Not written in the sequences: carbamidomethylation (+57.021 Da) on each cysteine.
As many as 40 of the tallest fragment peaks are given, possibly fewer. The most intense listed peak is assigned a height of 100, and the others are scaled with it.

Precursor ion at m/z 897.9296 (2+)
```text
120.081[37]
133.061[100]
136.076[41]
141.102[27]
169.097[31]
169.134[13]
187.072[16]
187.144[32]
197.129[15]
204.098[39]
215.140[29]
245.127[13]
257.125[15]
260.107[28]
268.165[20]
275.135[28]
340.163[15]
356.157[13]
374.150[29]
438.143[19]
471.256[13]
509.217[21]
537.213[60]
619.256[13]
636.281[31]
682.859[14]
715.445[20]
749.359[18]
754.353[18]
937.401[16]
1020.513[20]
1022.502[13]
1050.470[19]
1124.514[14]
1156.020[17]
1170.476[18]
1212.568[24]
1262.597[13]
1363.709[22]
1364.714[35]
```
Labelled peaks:
133.061  y(1)
136.076  Y immonium
187.072  y(2)-NH3
187.144  internal TI-CO
197.129  internal TI-H2O
204.098  y(2)
215.140  internal TI
257.125  y(3)-H2O
260.107  b(2)
275.135  y(3)
374.150  b(3)
438.143  internal CNY
471.256  y(5)-H2O
509.217  a(4)
537.213  b(4)
619.256  b(5)-NH3
636.281  b(5)
1050.470  b(8)
Potential peptides:
1. VCNYVN(+0.98)WIQQTIAAN (95%)
Modifications: deamidation on N6; Chemical formula: C79H119N21O25S; Theoretical neutral mass: 1793.8407 Da; Backbone bonds with an ion: 8 of 14; Residues the ladder does not order: V1-C2, N6-I8, Q9-I12

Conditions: The study examines the function of DivIVA-domain proteins of Mycobacterium smegmatis, here the interaction partners of Msm5083 in lipid biogenesis. Anti-FLAG immunoprecipitates from a strain expressing 3XFLAG-tagged Msm5083 and from a control strain carrying the empty 3XFLAG vector, both grown 12 h, were compared in four biological replicates each. Conditions of this sample: organism: Mycobacterium smegmatis; material: cell lysate immunoprecipitate; treatment: anti-FLAG pull-down; time: 12 h growth. Peptides were generated by digestion with trypsin. Note that the data were acquired on orbitrap with HCD fragmentation.